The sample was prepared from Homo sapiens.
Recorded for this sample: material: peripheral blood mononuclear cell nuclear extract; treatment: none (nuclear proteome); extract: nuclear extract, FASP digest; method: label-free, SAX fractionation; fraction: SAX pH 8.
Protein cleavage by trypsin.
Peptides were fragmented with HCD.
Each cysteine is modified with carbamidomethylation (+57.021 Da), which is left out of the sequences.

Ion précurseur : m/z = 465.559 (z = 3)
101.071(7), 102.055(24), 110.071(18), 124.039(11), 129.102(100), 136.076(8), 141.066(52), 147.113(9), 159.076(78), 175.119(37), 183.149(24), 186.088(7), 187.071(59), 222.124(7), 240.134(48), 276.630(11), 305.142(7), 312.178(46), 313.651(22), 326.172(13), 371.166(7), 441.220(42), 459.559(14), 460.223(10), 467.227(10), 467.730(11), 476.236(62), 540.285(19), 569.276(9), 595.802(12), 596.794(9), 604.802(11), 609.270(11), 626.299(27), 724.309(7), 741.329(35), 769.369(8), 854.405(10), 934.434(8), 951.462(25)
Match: GEEKPLDGQEHR
Estimated probability: 99%
Elemental formula: C57H91N19O22 | Bonds covered: 10 of 11 | Protein match: Chromodomain-helicase-DNA-binding protein 3 (CHD3, Q12873) | Protein positions: 1651-1662 | Species: Homo sapiens | Precursor neutral mass: 1393.655 Da | Residues the ladder does not order: G1-E2
Fragment annotation:
m/z 101.071: imm Q
m/z 102.055: imm E
m/z 110.071: imm H
m/z 159.076: a2
m/z 175.119: y1
m/z 186.088: int. GQ
m/z 187.071: b2
m/z 276.630: y4-NH3 2+
m/z 305.142: y5-NH3 2+
m/z 312.178: y2
m/z 313.651: y5 2+
m/z 326.172: int. PLD
m/z 371.166: y6 2+
m/z 441.220: y3
m/z 459.559: p-H2O 3+
m/z 467.227: y8-H2O 2+
m/z 467.730: y8-NH3 2+
m/z 476.236: y8 2+
m/z 540.285: y9 2+
m/z 569.276: y4
m/z 595.802: y10-H2O 2+
m/z 604.802: y10 2+
m/z 609.270: y5-NH3
m/z 626.299: y5
m/z 724.309: y6-NH3
m/z 741.329: y6
m/z 769.369: b7
m/z 854.405: y7
m/z 934.434: y8-NH3
m/z 951.462: y8